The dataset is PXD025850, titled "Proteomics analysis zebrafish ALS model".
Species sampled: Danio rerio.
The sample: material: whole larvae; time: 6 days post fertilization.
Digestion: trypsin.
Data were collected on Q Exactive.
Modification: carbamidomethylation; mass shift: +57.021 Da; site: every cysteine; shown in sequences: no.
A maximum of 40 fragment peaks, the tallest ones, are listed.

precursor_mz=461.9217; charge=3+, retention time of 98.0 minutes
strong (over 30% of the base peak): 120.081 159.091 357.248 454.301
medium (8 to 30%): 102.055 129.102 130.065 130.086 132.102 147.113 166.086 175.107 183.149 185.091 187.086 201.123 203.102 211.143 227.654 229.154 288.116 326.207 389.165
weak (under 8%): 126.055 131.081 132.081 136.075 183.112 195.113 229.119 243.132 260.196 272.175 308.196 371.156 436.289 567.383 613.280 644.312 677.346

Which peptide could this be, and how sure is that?
TTADLEWIPPLK
Probability correct: 99%

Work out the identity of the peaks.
{"454.301": "y4", "159.091": "W immonium", "357.248": "y3", "147.113": "y1", "102.055": "E immonium", "129.102": "y1-H2O", "130.086": "y1-NH3", "389.165": "b4", "211.143": "IP internal", "183.149": "IP-CO internal", "203.102": "b2", "201.123": "DL-CO internal", "175.107": "a2", "227.654": "y4(2+)", "185.091": "b2-H2O", "288.116": "TAD internal", "436.289": "y4-H2O", "308.196": "IPP internal", "260.196": "y2", "243.132": "LE internal", "567.383": "y5", "613.280": "b6-H2O", "229.119": "DL internal", "195.113": "PP internal", "371.156": "b4-H2O"}